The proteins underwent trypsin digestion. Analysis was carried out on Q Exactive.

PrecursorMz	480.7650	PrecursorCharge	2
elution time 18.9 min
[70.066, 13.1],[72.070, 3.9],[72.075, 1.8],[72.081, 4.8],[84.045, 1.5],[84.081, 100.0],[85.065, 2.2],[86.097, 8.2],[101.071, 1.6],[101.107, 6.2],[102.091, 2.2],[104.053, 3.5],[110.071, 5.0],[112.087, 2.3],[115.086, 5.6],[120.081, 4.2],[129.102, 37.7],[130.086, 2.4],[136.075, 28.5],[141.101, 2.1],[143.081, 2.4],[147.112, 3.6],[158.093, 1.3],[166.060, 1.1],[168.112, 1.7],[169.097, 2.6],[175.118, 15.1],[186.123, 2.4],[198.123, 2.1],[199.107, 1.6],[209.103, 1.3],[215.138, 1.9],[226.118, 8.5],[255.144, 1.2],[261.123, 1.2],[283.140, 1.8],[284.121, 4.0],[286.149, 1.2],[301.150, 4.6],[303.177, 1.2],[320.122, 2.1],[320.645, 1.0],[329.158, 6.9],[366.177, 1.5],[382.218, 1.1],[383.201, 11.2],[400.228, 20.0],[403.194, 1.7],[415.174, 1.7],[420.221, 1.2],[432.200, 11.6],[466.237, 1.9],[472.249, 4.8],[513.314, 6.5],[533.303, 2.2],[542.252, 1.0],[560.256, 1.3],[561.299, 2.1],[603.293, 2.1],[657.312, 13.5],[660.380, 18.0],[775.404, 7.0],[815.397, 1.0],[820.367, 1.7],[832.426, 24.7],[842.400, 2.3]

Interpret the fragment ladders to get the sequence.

The neutral mass is 959.515 Da for the 2+ precursor at m/z 480.7650.

y series, read from the C-terminus, starting from water plus a proton (19.018):
y1 175.118: +156.100 = R
y2 303.177: +128.059 = Q
y3 400.228: +97.051 = P
y4 513.314: +113.086 = L/I
y5 660.380: +147.066 = F
y6 775.404: +115.024 = D
y7 832.426: +57.022 = G
Delta mass, final y ion to intact peptide (MH+): 128.10 = K

b series, N-terminal residue first, counted from a proton (1.007):
b2 186.123: +185.116 = tentatively G + K, order unknown
b3 301.150: +115.027 = D
b5 561.299: +260.149 = tentatively F + L/I, order unknown
Last b ion to MH+ minus water: 381.21 = residues not identified by this step

The peptide KGDFLPQR is the match, with a theoretical mass of 959.519 Da. The steps do not tell L from I, so the letters chosen there are not shown by the ladders.

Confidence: 99%
What each peak is: [(70.066, "imm P"), (84.045, "imm Q-NH3"), (84.081, "imm K-NH3"), (86.097, "imm L/I"), (101.071, "imm Q"), (101.107, "a1"), (112.087, "imm R-NH3"), (120.081, "imm F"), (158.093, "y1-NH3"), (168.112, "b2-H2O"), (169.097, "b2-NH3"), (175.118, "y1"), (186.123, "b2"), (283.140, "b3-H2O"), (284.121, "b3-NH3"), (286.149, "y2-NH3"), (301.150, "b3"), (303.177, "y2"), (320.122, "int(GDF)"), (382.218, "y3-H2O"), (383.201, "y3-NH3"), (400.228, "y3"), (472.249, "precursor-NH3^2"), (513.314, "y4"), (533.303, "a5"), (561.299, "b5"), (660.380, "y5"), (775.404, "y6"), (815.397, "y7-NH3"), (832.426, "y7")]